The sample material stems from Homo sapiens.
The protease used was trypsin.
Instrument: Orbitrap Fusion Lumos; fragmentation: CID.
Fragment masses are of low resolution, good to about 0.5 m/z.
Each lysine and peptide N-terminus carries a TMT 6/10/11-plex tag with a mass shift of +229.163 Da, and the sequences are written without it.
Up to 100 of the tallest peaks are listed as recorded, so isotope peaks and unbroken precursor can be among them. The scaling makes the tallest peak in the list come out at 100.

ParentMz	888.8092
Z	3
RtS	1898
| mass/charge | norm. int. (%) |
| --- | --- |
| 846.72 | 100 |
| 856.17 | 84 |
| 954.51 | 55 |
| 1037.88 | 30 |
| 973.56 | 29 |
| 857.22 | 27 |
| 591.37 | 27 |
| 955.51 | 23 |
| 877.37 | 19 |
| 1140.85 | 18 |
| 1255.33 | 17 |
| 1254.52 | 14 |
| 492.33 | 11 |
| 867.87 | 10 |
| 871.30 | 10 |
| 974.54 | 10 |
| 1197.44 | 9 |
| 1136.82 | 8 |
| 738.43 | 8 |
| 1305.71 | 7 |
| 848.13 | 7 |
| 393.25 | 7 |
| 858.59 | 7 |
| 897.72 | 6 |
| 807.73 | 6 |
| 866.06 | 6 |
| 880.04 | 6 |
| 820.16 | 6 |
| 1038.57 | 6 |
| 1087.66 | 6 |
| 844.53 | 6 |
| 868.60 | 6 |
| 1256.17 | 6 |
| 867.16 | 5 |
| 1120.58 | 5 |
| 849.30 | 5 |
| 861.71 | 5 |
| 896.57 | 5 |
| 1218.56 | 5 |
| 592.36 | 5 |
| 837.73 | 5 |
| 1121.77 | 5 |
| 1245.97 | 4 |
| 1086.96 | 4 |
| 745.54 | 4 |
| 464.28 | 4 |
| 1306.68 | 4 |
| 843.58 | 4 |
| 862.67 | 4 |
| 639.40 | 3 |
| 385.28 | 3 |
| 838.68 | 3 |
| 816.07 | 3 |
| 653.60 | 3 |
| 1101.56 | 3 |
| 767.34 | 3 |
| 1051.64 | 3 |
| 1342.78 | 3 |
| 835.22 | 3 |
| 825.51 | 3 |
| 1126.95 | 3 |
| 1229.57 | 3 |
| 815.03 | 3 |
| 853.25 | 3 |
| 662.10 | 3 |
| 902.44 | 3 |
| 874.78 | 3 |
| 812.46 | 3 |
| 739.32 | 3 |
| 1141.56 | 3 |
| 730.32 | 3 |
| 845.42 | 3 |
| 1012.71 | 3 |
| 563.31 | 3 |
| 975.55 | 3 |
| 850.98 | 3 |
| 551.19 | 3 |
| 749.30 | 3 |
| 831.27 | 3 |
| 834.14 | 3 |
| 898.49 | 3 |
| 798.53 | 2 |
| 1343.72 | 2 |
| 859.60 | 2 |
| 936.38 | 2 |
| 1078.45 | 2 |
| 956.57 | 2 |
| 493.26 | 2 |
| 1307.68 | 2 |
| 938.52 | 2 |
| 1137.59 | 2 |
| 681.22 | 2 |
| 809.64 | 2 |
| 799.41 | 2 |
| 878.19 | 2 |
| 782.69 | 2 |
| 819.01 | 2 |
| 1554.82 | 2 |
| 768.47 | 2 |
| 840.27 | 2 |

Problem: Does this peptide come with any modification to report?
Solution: Yes. Present: dioxidation on M1.

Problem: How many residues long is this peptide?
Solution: Length: 22 residues.

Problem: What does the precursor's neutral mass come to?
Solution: 2663.406 Da, found by subtracting 1.00728 from the m/z and multiplying the difference by 3.

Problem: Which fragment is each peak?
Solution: y3 +LPR (385.28), y8 (954.51), y15(2+) (846.72), y19(2+) (1037.88), y21(2+) +VV (1136.82), b1 +M[+31.9898] (393.25), b2 +V (492.33), b3 +V (591.37), b5 +PG (745.54), b6 +L (858.59), b7 +D (973.56), b9 +GA (1101.56), b10 +Q (1229.57), b11 +I (1342.78), b13(2+) +PR (798.53), b14(2+) +D (856.17), b19(2+) (1140.85), b20(2+) +L (1197.44), a2 (464.28), b2 isotope (493.26), b3 isotope (592.36), b6 isotope (859.60), b7 isotope (974.54), b11 isotope (1343.72)

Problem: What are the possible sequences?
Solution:
1) M[+31.9898]VVPGLDGAQIPRDPSQQELPR [90%]

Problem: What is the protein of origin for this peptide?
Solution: Fatty acid synthase (FASN, P49327), residues 1159 to 1180.

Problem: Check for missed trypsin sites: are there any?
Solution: 1 (after R13).

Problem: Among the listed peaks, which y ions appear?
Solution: y3, y8, y15, y19 and y21.

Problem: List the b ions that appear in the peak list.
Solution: b1, b2, b3, b5, b6, b7, b9, b10, b11, b13, b14, b19 and b20.